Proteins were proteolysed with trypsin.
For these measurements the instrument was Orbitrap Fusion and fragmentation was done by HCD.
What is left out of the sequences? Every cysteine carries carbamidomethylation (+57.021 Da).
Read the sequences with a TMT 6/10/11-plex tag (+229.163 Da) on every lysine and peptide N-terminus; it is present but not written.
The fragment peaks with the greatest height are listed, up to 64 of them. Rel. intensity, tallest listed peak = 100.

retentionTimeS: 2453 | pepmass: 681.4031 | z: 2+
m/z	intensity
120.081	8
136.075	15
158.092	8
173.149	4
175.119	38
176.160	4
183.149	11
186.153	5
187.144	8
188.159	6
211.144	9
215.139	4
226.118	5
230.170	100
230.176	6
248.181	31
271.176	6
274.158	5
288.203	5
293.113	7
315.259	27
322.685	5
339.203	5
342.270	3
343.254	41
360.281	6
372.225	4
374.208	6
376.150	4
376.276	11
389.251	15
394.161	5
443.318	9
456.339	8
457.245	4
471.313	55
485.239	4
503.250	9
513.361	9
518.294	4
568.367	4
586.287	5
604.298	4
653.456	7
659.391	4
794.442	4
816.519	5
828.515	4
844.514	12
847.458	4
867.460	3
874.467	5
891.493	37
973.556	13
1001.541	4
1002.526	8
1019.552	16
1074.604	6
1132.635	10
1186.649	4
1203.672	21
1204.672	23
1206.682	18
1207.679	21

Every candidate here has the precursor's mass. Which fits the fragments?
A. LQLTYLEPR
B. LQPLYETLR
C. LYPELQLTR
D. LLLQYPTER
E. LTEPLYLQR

B
In terms of matched b and y ions, the counts are 5 for A, 13 for B, 5 for C, 4 for D and 3 for E.

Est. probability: 99%
Peak annotations:
- 136.075: imm. Y
- 158.092: y1-17
- 175.119: y1
- 183.149: int. PL-28
- 187.144: int. TL-28
- 211.144: int. PL
- 215.139: int. TL
- 226.118: int. QP
- 230.170: intact tag
- 271.176: y2-17
- 288.203: y2
- 293.113: int. YE
- 315.259: a1
- 339.203: int. QPL
- 343.254: b1
- 372.225: y3-17
- 374.208: int. PLY
- 376.150: int. YET-18
- 389.251: y3
- 394.161: int. YET
- 443.318: a2
- 471.313: b2
- 503.250: int. PLYE
- 518.294: y4
- 568.367: b3
- 604.298: int. PLYET
- 794.442: y6
- 816.519: a5
- 844.514: b5
- 874.467: y7-17
- 891.493: y7
- 973.556: b6
- 1001.541: y8-18
- 1002.526: y8-17
- 1019.552: y8
- 1074.604: b7